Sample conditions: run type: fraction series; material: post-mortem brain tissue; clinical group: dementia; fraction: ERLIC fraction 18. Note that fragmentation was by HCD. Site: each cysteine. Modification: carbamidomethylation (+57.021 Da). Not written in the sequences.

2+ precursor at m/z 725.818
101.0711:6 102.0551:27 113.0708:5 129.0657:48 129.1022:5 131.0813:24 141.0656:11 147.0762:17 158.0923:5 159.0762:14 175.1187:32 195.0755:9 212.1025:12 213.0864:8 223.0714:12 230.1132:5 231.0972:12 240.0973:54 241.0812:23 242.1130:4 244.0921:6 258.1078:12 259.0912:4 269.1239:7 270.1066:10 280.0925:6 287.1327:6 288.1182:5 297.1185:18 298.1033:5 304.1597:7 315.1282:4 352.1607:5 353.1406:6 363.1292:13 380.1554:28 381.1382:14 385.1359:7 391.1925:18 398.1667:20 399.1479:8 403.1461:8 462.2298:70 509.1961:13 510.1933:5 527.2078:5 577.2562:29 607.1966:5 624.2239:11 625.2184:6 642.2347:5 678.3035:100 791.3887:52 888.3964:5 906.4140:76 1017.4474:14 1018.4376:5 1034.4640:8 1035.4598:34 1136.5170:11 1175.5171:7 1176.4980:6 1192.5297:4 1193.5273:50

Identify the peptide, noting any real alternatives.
{"EQGTQ[Deamidated]DITDASER": "very strong, 99%"}

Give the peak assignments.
{"175.12": "y1", "304.16": "y2", "391.19": "y3", "462.23": "y4", "577.26": "y5", "678.30": "y6", "791.39": "y7", "906.41": "y8", "1035.46": "y9", "1193.53": "y11", "258.11": "b2", "315.13": "b3", "158.09": "y1-NH3", "888.40": "y8-H2O", "1017.45": "y9-H2O", "1018.44": "y9-NH3", "1175.52": "y11-H2O", "1176.50": "y11-NH3", "240.10": "b2-H2O", "241.08": "b2-NH3", "297.12": "b3-H2O", "298.10": "b3-NH3", "398.17": "b4-H2O", "399.15": "b4-NH3", "527.21": "b5-H2O", "642.23": "b6-H2O", "102.06": "a1", "230.11": "a2", "287.13": "a3", "131.08": "internal GT-CO", "141.07": "internal GT-H2O", "159.08": "internal GT", "213.09": "internal TQ[Deamidated]-H2O", "231.10": "internal TQ[Deamidated]", "270.11": "internal GTQ[Deamidated]-H2O", "288.12": "internal GTQ[Deamidated]", "403.15": "internal GTQ[Deamidated]D", "101.07": "imm. Q"}

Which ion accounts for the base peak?
The ion observed at m/z 678.3035 is y6. It represents the last 6 residues (TDASER), charge 1+.

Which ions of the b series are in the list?
b2 and b3.

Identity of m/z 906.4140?
Assignment for m/z 906.4140: y8, i.e. the last 8 residues (DITDASER), charge 1+.

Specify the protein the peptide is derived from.
Neurocan core protein (NCAN, O14594), residues 23 to 35.